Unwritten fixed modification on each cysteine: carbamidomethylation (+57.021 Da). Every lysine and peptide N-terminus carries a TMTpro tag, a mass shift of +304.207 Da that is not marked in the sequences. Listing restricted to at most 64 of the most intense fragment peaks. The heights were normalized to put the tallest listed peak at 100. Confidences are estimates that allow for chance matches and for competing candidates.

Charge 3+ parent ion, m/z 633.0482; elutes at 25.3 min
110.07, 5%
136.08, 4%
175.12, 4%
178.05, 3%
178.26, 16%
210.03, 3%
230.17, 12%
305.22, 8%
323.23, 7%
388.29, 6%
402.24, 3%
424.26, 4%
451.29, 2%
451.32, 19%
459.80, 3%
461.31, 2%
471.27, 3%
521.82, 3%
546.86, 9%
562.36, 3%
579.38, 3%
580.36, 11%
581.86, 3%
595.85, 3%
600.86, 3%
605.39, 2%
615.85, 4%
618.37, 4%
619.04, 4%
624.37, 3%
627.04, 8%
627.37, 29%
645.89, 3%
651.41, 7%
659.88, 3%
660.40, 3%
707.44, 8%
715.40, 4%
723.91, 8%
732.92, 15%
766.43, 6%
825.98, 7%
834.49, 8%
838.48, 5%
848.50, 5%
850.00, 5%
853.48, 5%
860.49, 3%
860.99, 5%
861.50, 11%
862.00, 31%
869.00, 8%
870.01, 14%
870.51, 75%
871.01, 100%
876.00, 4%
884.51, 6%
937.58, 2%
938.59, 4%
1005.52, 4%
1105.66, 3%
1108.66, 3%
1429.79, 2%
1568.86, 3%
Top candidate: RRTEVLMGAQK
How sure: very high
Modifications: only the fixed ones | Molecular formula: C69[13C]14H147N21[15N]4O22S | Calculated monoisotopic mass: 1896.1224 Da | Precursor error: +0.2 ppm | Cleavages seen: 7 of 10 | Source protein: Laminin subunit beta-2 (Lamb2, Q61292) | Protein positions: 1367-1377 | Neutral mass: 1896.123 Da
Fragment matches:
y1	451.32
y2	579.38
y4	707.44
y5	838.48
b1	461.31
b4 2+	424.26
b7 2+	595.85
b8 2+	624.37
b9 2+	659.88
b10 2+	723.91
y2-NH3	562.36
b6-NH3 2+	521.82
b8-NH3 2+	615.85
b10-NH3	1429.79
b10-NH3 2+	715.40
parent-H2O 3+	627.04
parent-NH3 3+	627.37
tag ion	305.22

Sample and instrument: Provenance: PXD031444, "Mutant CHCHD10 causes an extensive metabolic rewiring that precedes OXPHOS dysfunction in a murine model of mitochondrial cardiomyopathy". In terms of species, the sample is from Mus musculus. Experimental condition: material: heart. The protein sample was treated with trypsin for digestion. Precursors were fragmented using HCD; instrument: Orbitrap Fusion Lumos.